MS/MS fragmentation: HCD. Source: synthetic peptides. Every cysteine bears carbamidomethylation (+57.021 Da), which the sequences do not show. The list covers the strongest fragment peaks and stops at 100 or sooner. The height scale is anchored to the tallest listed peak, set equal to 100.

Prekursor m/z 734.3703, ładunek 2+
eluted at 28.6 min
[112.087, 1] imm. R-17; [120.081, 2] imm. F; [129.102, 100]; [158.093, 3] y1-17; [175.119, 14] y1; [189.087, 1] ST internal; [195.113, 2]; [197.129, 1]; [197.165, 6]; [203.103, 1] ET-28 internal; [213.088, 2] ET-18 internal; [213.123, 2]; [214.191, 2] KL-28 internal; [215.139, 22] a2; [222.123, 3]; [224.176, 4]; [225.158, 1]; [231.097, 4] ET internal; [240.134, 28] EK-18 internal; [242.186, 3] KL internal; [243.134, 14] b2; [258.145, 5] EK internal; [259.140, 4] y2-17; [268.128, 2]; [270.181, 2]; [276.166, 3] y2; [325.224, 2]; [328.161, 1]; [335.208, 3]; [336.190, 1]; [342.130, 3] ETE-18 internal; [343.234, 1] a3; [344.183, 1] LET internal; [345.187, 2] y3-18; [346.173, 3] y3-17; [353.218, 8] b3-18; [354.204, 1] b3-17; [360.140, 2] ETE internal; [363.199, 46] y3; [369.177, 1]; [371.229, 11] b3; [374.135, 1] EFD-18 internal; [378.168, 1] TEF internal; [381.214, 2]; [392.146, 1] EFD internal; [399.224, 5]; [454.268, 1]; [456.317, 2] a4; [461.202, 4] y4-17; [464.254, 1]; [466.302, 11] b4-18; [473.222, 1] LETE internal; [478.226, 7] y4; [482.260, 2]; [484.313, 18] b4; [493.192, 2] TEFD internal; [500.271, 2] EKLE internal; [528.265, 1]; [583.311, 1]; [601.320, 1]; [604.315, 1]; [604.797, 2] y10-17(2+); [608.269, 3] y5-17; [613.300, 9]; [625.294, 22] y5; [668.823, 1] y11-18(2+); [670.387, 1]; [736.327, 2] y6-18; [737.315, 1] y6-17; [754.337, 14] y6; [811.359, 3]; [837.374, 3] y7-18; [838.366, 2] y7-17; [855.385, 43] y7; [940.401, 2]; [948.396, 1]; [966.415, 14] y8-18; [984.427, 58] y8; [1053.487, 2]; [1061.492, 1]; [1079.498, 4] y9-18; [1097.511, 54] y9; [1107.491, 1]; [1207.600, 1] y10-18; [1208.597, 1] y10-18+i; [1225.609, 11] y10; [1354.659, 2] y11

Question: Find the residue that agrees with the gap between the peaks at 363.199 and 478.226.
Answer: The interval measures 115.027 and matches aspartate (D), residue mass 115.027.

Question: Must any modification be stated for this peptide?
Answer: The answer is no.

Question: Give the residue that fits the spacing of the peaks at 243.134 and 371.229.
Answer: Delta = 128.095; match: lysine (K) (residue mass 128.095).

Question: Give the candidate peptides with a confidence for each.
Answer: LEKLETEFDSTR, probability 0.99